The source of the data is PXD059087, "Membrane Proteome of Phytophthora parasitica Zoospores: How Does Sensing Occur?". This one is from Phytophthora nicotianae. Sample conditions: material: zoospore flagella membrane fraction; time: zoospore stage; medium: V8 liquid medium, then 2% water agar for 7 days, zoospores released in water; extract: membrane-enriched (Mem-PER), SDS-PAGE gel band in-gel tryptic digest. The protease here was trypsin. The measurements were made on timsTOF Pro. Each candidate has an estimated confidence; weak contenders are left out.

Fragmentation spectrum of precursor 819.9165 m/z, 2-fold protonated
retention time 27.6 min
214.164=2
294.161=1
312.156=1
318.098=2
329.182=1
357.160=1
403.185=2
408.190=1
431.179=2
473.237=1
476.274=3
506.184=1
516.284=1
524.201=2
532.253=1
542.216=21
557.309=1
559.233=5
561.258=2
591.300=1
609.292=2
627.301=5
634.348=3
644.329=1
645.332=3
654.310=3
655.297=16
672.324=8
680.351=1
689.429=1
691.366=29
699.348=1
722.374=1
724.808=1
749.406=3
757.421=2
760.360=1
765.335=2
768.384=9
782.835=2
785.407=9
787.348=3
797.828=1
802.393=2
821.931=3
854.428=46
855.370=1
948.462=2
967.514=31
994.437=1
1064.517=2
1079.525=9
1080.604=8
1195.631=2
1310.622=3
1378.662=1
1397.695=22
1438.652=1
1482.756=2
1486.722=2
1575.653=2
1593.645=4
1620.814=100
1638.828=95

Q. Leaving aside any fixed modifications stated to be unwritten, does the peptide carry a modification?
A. No, there is none to report.

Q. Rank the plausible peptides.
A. QISDDIIYGGTTEVK
Confidence: 0.99

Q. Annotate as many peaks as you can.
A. 476.274 y4, 634.348 y6, 691.366 y7, 854.428 y8, 967.514 y9, 1080.604 y10, 1195.631 y11, 1397.695 y13, 699.348 y13 2+, 329.182 b3, 559.233 b5, 672.324 b6, 785.407 b7, 948.462 b8, 312.156 b3-NH3, 542.216 b5-NH3, 654.310 b6-H2O, 655.297 b6-NH3, 768.384 b7-NH3, 644.329 a6, 1638.828 precursor, 431.179 int(ISDD)